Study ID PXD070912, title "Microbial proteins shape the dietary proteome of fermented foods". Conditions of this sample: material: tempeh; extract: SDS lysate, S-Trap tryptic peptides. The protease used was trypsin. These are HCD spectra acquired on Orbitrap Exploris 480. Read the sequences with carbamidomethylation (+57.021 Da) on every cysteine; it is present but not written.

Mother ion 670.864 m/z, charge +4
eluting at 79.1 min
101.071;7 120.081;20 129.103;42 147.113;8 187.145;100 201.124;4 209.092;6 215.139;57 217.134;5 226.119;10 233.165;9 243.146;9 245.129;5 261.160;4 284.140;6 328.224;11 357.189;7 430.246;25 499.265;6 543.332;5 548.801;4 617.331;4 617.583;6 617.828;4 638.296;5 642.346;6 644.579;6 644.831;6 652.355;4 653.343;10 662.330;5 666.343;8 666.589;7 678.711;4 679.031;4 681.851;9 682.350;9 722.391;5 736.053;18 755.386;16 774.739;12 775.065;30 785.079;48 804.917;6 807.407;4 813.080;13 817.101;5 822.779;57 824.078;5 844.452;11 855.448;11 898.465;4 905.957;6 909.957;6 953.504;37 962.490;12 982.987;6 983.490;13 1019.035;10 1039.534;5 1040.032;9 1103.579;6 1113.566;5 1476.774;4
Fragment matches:
120.081: imm. F
129.103: y1-H2O
147.113: y1
187.145: a2
201.124: internal-VT
215.139: b2
233.165: internal-LF-CO
261.160: internal-LF
284.140: internal-PW
328.224: b3
430.246: y3
543.332: y4
617.331: y21++++
617.583: y21++++ isotope
617.828: y21++++ 2nd isotope
644.831: y10-NH3++
653.343: y10++
678.711: y17+++
681.851: y11++
682.350: y11++ isotope
736.053: y19+++
755.386: y12++
785.079: y20+++
804.917: y13++
822.779: y21+++
855.448: y14++
898.465: y7
953.504: y16++
1103.579: y19++
Possible peptides:
  TLLFGDKPVTVFGHRNPEEIPWK (prob. 0.99)
Chemical formula: C126H190N32O33; Backbone bonds with an ion: 14 of 22; Residues the ladder does not order: T1-L2, G5-D6, P8-V9, H14-N16, P17-E19, P21-W22